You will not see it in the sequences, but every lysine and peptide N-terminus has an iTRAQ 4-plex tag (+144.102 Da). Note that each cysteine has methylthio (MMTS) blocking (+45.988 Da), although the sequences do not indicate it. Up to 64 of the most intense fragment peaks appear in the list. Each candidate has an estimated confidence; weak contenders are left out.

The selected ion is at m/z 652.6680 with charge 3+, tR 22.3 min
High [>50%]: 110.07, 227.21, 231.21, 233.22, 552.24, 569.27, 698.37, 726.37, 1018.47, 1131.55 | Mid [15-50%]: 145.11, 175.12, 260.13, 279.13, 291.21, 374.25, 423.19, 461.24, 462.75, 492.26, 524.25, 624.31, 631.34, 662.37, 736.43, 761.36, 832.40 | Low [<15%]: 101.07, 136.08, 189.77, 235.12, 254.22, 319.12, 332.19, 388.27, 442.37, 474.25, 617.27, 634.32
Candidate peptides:
#1 M(ox)LSPHVLGEAHYNTAR: almost certain, 99%
Monoisotopic mass: 1954.9805 Da; Residues the ladder does not order: M1-S3, P4-H5, G8-E9, N13-A15
Fragment matches: 175.12 -> y1, 461.24 -> y4, 624.31 -> y5, 761.36 -> y6, 832.40 -> y7, 1018.47 -> y9, 1131.55 -> y10, 492.26 -> b3, 726.37 -> b5, 474.25 -> b3-H2O, 662.37 -> b5-CH4SO, 698.37 -> a5, 110.07 -> imm(H), 136.08 -> imm(Y), 145.11 -> cleaved tag

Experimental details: The study's record names Triticum aestivum and Triticum turgidum subsp. durum. Experimental condition: material: wholemeal flour (grain); extract: total extractable protein (50% 1-propanol, Tris-HCl, DTT), tryptic peptides; itraq mix: control cultivar (114, 116) and ATI-silenced line (115, 117). Cleavage enzyme: trypsin. Measured on Q Exactive HF.